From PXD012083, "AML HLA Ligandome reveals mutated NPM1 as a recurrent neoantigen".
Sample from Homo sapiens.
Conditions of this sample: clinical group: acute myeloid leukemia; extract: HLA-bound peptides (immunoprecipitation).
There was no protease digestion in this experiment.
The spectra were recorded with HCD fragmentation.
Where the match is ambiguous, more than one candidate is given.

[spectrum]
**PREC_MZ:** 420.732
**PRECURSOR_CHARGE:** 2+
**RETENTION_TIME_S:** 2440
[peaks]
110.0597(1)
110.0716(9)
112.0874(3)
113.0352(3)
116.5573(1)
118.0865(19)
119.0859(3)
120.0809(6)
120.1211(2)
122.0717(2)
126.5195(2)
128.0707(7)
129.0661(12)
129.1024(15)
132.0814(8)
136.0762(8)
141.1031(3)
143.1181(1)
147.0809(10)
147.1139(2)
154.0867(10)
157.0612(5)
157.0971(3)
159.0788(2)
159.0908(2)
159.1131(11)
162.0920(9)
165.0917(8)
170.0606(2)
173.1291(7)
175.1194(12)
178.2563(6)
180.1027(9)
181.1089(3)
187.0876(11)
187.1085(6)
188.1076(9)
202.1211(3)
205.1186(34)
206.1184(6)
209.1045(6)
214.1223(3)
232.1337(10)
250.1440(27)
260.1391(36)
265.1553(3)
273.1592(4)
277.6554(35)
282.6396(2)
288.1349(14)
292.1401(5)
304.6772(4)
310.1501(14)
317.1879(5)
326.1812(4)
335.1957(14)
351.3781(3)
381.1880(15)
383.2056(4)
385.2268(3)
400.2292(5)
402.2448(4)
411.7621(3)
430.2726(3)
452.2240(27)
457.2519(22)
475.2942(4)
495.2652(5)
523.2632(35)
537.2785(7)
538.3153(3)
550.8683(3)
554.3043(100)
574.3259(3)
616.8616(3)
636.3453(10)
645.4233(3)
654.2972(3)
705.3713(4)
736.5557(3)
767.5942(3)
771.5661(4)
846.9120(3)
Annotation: y1 +V (118.0865), y2 +S (205.1186), b3 +ATH (310.1501), b4 +A (381.1880), b5 +A (452.2240), b6 +A (523.2632), b7 +L (636.3453), y2-H2O (187.1085), b3-H2O (292.1401), b8-H2O (705.3713), a6 (495.2652), immonium H (110.0716)
Candidate peptides:
  ATHAAALSV (confidence 0.99)
PTMs: none | Elemental formula: C36H61N11O12 | Monoisotopic mass: 839.4501 Da | Bonds covered: 6 of 8 | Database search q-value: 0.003 | From protein: Splicing factor, proline- and glutamine-rich (SFPQ, P23246) | Position in protein: 367-375 | Protein's organism: Homo sapiens | Order taken from the database: A1-H3